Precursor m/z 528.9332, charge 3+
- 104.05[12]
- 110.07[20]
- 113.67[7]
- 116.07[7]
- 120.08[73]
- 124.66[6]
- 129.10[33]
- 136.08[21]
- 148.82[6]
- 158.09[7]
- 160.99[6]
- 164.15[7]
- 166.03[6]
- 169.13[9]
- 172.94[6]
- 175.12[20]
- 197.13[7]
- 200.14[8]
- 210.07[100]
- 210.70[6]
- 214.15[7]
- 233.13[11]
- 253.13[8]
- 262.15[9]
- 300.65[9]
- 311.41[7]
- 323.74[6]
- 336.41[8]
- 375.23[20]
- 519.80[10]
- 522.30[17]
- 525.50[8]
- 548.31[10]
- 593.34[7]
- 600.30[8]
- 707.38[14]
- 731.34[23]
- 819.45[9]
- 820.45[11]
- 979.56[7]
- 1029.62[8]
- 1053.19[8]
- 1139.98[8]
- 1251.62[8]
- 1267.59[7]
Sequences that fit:
1. KIENDMFNAFLSR | 0.99
Modified residues: none | Elemental formula: C70H109N19O21S | Calculated monoisotopic mass: 1583.7766 Da | Bond coverage: 8 of 12 | Residues the ladder does not order: K1-D5
Fragment assignments:
- 104.05[12] [imm M]
- 110.07[20] [unknown]
- 113.67[7] [unknown]
- 116.07[7] [unknown]
- 120.08[73] [imm F]
- 124.66[6] [unknown]
- 129.10[33] [unknown]
- 136.08[21] [unknown]
- 148.82[6] [unknown]
- 158.09[7] [y1-NH3]
- 160.99[6] [unknown]
- 164.15[7] [unknown]
- 166.03[6] [unknown]
- 169.13[9] [unknown]
- 172.94[6] [unknown]
- 175.12[20] [y1]
- 197.13[7] [unknown]
- 200.14[8] [unknown]
- 210.07[100] [unknown]
- 210.70[6] [unknown]
- 214.15[7] [unknown]
- 233.13[11] [unknown]
- 253.13[8] [unknown]
- 262.15[9] [y2]
- 300.65[9] [b5++]
- 311.41[7] [unknown]
- 323.74[6] [unknown]
- 336.41[8] [unknown]
- 375.23[20] [y3]
- 519.80[10] [unknown]
- 522.30[17] [y4]
- 525.50[8] [unknown]
- 548.31[10] [unknown]
- 593.34[7] [y5]
- 600.30[8] [b5]
- 707.38[14] [y6]
- 731.34[23] [b6]
- 819.45[9] [unknown]
- 820.45[11] [unknown]
- 979.56[7] [unknown]
- 1029.62[8] [unknown]
- 1053.19[8] [unknown]
- 1139.98[8] [unknown]
- 1251.62[8] [unknown]
- 1267.59[7] [unknown]

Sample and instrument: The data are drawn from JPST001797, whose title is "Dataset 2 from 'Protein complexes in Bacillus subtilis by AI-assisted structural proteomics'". The analysed material came from Bacillus subtilis subsp. subtilis str. 168. In-cell DSSO crosslinking, lysis, insoluble debris fraction, tryptic digestion, SCX enrichment/fractionation then peptide SEC; LC-MS/MS on Q Exactive HF with Ultimate 3000 UHPLC. Conditions of this sample: strain: 168; material: cell debris (insoluble fraction); treatment: in-cell crosslinking with DSSO; fraction: SCX 14. Digest: trypsin. Run on Q Exactive HF.